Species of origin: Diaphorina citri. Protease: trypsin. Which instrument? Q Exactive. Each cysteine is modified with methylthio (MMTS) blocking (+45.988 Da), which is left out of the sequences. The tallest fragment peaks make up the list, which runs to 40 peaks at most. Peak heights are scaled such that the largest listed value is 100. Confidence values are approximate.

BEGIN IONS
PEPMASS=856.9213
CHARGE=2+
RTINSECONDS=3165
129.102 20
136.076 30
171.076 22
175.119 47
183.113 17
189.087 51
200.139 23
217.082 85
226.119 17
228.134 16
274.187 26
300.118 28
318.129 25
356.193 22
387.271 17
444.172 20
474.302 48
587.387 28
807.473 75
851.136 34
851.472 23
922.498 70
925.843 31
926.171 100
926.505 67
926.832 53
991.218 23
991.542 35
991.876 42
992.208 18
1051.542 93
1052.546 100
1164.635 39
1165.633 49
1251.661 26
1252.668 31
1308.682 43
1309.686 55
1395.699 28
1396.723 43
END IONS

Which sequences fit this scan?
SETSGSLEDGYLSIVR (high)

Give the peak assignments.
  1052.546 y9 M+1
  1051.542 y9
  217.082 b2
  807.473 y7
  922.498 y8
  1309.686 y12 M+1
  189.087 a2
  1165.633 y10 M+1
  474.302 y4
  175.119 y1
  1308.682 y12
  1164.635 y10
  1252.668 y11 M+1
  136.076 imm. Y
  1395.699 y13
  587.387 y5
  300.118 b3-H2O
  1251.661 y11
  274.187 y2
  318.129 b3
  444.172 b5-H2O
  387.271 y3

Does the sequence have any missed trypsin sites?
Zero.

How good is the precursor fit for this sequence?
That is an error of +0.9 ppm, since the calculated m/z is 856.9205.